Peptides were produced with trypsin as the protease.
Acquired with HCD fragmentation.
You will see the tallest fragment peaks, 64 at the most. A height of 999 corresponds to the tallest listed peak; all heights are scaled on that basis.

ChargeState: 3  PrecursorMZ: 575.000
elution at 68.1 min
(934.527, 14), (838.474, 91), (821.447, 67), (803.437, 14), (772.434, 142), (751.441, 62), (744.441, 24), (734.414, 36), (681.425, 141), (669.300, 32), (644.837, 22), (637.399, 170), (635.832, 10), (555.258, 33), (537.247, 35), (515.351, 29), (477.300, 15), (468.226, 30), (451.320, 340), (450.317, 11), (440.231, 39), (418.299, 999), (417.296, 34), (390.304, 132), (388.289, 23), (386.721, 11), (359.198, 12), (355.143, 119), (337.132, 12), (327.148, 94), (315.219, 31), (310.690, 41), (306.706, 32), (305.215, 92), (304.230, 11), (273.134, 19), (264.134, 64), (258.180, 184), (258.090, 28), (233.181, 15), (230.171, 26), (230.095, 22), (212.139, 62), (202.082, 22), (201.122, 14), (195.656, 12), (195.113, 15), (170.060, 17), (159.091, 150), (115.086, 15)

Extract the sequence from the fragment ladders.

Since the precursor at m/z 575.000 has charge 3+, its neutral mass is 1721.978 Da.

The y series is read from the C-terminus and starts from water plus a proton (19.018):
y1 451.320: +432.302 = K(+304.21)
y2 637.399: +186.079 = W
y3 751.441: +114.042 = N
y4 838.474: +87.033 = S
From the last y ion to the whole peptide (MH+): 884.51 = a stretch of undetermined residues

Start at 1.007 (a proton) and follow the b series from the N-terminus:
b1 418.299: +417.292 = L/I with the terminal +304.21
b2 515.351: +97.052 = P
b4 772.434: +257.083 = a gap that may be C(+57.02) + P, or E + Q (this step gives no order)

From b 772.434, y 838.474 and the neutral mass: 113.08 = L/I

These steps get as far as [TMTpro]-LP<gap 257.083>LSNWK[TMTpro], leaving the gaps open. I and L are not distinguished.

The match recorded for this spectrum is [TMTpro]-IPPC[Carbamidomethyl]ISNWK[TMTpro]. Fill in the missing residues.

257.083: PC[Carbamidomethyl], 257.083 by calculation
Peptide mass: 1721.978 Da (calculated).

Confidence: 0.99
Fragment assignments: 451.320 [y1] | 637.399 [y2] | 751.441 [y3] | 838.474 [y4] | 418.299 [b1] | 515.351 [b2] | 772.434 [b4] | 310.690 [y2-NH3(2+)] | 734.414 [y3-NH3] | 821.447 [y4-NH3] | 934.527 [y5-NH3] | 644.837 [y8-NH3(2+)] | 390.304 [a1] | 744.441 [a4] | 195.113 [internal PP] | 201.122 [internal IS] | 202.082 [internal SN] | 230.095 [internal PC[Carbamidomethyl]-CO] | 258.090 [internal PC[Carbamidomethyl]] | 355.143 [internal PPC[Carbamidomethyl]] | 468.226 [internal PPC[Carbamidomethyl]I] | 555.258 [internal PPC[Carbamidomethyl]IS] | 669.300 [internal PPC[Carbamidomethyl]ISN] | 159.091 [immonium W] | 305.215 [cleaved tag]